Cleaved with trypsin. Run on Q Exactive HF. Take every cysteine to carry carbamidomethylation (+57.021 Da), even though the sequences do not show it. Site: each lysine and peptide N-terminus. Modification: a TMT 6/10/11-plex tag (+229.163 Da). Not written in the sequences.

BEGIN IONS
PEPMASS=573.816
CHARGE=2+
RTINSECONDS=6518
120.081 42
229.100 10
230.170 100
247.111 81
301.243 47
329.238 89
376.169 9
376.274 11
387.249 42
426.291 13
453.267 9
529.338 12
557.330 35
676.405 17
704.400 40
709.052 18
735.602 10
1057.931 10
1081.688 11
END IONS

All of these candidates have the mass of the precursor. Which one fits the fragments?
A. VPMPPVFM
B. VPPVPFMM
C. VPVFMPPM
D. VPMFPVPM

Option D: VPMFPVPM. b and y ions matched in the spectrum: 3 for A, 2 for B, 3 for C and 5 for D.

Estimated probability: 0.99
Fragment assignments: immonium F (120.081); y2-H2O (229.100); intact tag (230.170); y2 (247.111); a1 (301.243); b1 (329.238); PMF internal (376.169); b2 (426.291); a3 (529.338); b3 (557.330); a4 (676.405); b4 (704.400)